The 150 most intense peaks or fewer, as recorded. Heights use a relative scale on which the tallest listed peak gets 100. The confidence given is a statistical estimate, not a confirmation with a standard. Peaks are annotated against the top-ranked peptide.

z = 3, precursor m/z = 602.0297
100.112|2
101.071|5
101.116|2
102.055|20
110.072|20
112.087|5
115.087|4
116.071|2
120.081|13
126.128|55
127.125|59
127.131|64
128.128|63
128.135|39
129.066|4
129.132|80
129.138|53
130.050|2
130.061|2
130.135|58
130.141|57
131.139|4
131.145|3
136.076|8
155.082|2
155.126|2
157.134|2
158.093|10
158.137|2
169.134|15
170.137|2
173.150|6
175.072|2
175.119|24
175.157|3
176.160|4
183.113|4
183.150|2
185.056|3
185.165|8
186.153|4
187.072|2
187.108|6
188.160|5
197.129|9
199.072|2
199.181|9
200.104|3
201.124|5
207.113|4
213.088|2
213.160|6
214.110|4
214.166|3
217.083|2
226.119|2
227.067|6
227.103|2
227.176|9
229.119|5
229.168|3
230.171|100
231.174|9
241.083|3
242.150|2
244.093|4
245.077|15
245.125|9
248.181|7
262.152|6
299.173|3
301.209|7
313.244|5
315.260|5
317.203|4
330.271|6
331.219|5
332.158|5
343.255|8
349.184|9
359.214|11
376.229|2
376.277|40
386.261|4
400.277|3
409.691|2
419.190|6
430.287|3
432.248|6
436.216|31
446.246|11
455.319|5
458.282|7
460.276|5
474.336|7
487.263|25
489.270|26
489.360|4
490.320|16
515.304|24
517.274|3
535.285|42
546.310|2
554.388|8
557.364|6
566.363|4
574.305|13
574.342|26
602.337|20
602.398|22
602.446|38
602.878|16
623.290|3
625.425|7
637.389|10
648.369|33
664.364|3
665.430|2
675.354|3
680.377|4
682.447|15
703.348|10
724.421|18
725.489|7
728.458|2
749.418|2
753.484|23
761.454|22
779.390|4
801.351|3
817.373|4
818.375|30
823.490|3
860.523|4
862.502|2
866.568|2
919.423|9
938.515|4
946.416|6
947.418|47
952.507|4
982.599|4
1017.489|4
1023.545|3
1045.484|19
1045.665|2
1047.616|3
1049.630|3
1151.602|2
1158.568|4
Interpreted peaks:
m/z 376.277: y1 +K(+229.16)
m/z 490.320: y2 +N
m/z 637.389: y3 +F
m/z 724.421: y4 +S
m/z 823.490: y5 +V
m/z 938.515: y6 +D
m/z 455.319: b2 +K(+229.16)P
m/z 554.388: b3 +V
m/z 625.425: b4 +A
m/z 682.447: b5 +G
m/z 753.484: b6 +A
m/z 866.568: b7 +L
m/z 330.271: a1
m/z 725.489: a6
m/z 120.081: immonium F
m/z 230.171: intact tag
m/z 126.128: reporter
m/z 127.125: reporter
m/z 127.131: reporter
m/z 128.128: reporter
m/z 128.135: reporter
m/z 129.132: reporter
m/z 129.138: reporter
m/z 130.135: reporter
m/z 130.141: reporter
m/z 131.139: reporter
m/z 131.145: reporter
m/z 231.174: intact tag iso1
Sequence: K(+229.16)PVAGALDVSFNK(+229.16) (prob. 0.99)
PTMs: a TMT 6/10/11-plex tag on K1 and a TMT 6/10/11-plex tag on K13; Chemical formula: C77[13C]8H140N18[15N]2O22; Calculated monoisotopic mass: 1803.0660 Da; Matched intensity: 46%; Backbone bonds with an ion: 11 of 12; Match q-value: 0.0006; Protein: COP9 signalosome complex subunit 8 (COPS8, Q99627); Protein positions: 166-178; Precursor neutral mass: 1803.067 Da

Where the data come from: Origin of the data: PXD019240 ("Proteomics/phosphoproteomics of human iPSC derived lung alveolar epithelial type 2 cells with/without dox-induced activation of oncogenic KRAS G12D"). The analysed material came from Homo sapiens. Conditions of this sample: strain: iPSC line with NKX2-1 GFP and SFTPC tdTomato reporters; material: iPSC-derived alveolar epithelial type 2 cells; genotype: doxycycline-inducible KRAS G12D in AAVS1; extract: whole proteome; tmt mix: doxycycline vs vehicle. Proteolytic enzyme: trypsin. Acquisition was done on Q Exactive HF-X. Note that fragments of known charge are reported as if singly charged.